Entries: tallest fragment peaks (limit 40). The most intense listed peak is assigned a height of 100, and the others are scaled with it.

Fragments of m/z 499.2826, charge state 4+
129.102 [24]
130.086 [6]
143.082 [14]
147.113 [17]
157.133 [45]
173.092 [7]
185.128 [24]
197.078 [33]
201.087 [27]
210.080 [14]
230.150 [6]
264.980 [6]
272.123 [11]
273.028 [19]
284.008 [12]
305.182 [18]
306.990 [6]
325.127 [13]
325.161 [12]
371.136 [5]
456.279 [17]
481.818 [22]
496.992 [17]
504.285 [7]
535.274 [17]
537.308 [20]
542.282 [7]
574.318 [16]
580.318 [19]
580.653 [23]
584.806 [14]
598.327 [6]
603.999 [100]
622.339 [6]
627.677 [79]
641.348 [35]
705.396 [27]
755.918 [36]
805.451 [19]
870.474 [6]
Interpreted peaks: 147.113 is y1, 305.182 is y3, 535.274 is y10 2+, 584.806 is y11 2+, 641.348 is y12 2+, 705.396 is y13 2+, 755.918 is y14 2+, 504.285 is y14 3+, 805.451 is y15 2+, 537.308 is y15 3+, 580.318 is y16 3+, 603.999 is y17 3+, 627.677 is y18 3+, 185.128 is b2, 129.102 is y1-H2O, 130.086 is y1-NH3, 157.133 is a2, 143.082 is int. AA, 173.092 is int. AE-CO, 201.087 is int. AE, 230.150 is int. TK, 272.123 is int. AAE, 580.653 is y16 3+ M+1
Peptide call: LAAEVTKLVHGREGLDSAK
Match probability: 0.99
PTMs: none; Formula: C86H148N26O28; Share of listed intensity explained: 73%; Bond coverage: 11 of 18; Species: Homo sapiens; Observed mass: 1993.101 Da; Residues the ladder does not order: H10-D16, S17-A18

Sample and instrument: In terms of species, the sample is from Homo sapiens. The proteins underwent trypsin digestion. These are HCD spectra.